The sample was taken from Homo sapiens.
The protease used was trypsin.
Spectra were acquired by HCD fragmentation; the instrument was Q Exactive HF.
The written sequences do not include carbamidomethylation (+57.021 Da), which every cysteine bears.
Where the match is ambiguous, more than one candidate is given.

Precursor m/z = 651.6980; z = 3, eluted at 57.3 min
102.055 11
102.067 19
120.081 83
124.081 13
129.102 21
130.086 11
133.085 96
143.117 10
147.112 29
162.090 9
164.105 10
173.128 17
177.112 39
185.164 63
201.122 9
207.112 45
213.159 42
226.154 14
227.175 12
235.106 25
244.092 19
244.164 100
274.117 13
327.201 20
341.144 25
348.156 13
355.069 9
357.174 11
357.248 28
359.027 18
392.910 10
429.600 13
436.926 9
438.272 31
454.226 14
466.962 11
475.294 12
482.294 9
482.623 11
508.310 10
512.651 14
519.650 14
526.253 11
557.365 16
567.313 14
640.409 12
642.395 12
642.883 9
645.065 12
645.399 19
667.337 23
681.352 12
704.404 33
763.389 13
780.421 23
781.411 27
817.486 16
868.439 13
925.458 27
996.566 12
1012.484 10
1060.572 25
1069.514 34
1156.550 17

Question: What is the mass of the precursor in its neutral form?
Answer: Neutral mass: 1952.072 Da; formula: (m/z − 1.00728) × 3.

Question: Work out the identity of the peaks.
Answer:
imm E	102.055
y1-H2O	129.102
y1-NH3	130.086
y1	147.112
a2	185.164
b2	213.159
y2-H2O	226.154
y2	244.164
b3	327.201
PDQ internal	341.144
IM[+15.9949]S internal	348.156
DQL internal	357.174
y3	357.248
PDQL internal	454.226
y5	557.365
PDQLL internal	567.313
b6	667.337
PDQLLN internal	681.352
y6	704.404
b7-NH3	763.389
b7	780.421
y7	817.486
y9-CH4SO	996.566
y9	1060.572

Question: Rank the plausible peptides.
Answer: LVNPDQLLNEIM[+15.9949]SILPK (99%)

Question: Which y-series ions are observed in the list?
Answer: y1, y2, y3, y5, y6, y7 and y9.

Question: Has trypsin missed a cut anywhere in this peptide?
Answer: There are none.

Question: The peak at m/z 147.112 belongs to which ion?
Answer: m/z: 147.112 | Ion: y1 | Description: the last residue (K), charge 1+